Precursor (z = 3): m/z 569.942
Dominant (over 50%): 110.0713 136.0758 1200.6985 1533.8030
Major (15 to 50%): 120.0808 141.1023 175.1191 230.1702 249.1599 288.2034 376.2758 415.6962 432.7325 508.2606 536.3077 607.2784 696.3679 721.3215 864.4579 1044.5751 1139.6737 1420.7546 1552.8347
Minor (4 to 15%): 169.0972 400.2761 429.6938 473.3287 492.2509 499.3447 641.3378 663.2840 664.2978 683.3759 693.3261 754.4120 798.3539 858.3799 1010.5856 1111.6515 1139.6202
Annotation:
y1: 376.2758
y2: 536.3077
y3: 683.3759
y4: 754.4120
b5: 663.2840
immonium F: 120.0808
immonium Y: 136.0758
tag ion: 230.1702
Top hit: NYRDNYQAFC[Carbamidomethyl]K[TMT6plex] (0.85)
Modified residues: carbamidomethylation on C10 and a TMT 6/10/11-plex tag on K11
Elemental formula: C72[13C]4H111N20[15N]O22S
Share of listed intensity explained: 25%
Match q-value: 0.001
Protein's organism: Homo sapiens
Observed mass: 1706.804 Da
Stretches of unproven order: N1-N5, Y6-Q7

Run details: Sample origin: Homo sapiens. The sample: material: esophageal biopsy; multiplexed: Barrett's esophagus, paired adjacent normal and non-Barrett's control biopsies. Protease for the digest: trypsin. Measurements were performed with Q Exactive HF-X as the instrument. The software merged each recognised isotope cluster into one peak at charge 1.